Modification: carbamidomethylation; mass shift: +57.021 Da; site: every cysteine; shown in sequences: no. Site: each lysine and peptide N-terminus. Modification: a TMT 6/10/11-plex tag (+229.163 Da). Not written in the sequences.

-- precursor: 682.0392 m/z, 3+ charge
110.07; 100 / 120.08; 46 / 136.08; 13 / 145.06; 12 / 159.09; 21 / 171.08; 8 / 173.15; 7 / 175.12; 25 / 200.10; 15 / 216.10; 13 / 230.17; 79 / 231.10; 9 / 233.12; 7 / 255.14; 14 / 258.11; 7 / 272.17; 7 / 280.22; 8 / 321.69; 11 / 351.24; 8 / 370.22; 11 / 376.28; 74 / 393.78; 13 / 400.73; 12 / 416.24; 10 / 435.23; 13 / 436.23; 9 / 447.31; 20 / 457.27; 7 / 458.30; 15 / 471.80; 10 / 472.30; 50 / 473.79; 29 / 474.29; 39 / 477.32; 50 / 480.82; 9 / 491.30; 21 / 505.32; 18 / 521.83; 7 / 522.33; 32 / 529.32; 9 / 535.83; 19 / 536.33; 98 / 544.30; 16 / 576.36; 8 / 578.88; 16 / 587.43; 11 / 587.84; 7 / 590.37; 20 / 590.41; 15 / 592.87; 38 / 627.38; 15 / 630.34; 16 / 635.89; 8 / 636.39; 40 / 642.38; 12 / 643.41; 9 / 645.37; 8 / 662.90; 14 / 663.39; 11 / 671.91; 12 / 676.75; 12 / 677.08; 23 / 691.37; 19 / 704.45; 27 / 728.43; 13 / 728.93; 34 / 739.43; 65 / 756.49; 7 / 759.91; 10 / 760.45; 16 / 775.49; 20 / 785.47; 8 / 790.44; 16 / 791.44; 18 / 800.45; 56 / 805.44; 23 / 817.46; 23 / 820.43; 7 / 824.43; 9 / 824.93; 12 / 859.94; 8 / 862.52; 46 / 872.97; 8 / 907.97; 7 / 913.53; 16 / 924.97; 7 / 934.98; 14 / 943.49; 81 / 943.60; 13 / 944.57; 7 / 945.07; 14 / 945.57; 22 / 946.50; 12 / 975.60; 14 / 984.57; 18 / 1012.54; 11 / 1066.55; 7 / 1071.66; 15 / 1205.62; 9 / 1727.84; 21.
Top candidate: GEQFVFEKGEYPR
Estimated confidence: strong
Modified residues: only the fixed ones
Elemental formula: C89[13C]8H144N20[15N]2O26
Monoisotopic mass: 2043.0831 Da
Error: +6.2 ppm
Bond coverage: 8 of 12
Protein: Beta-crystallin B2 (Crybb2, P62696)
Location: 69-81
Organism: Mus musculus
Precursor neutral mass: 2043.096 Da
Stretches of unproven order: G1-E2, F6-E7, K8-E10
Annotated peaks: imm. F = 120.08, imm. Y = 136.08, y1 = 175.12, y2-NH3 = 255.14, y2 = 272.17, b2 = 416.24, y3 = 435.23, b3 = 544.30, b4 = 691.37, b5 = 790.44, b10 2+ = 805.44, b7 = 1066.55

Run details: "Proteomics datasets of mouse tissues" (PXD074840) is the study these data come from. The sample material stems from Mus musculus. Protease: trypsin. MS/MS on Orbitrap Exploris 240, fragmentation by HCD.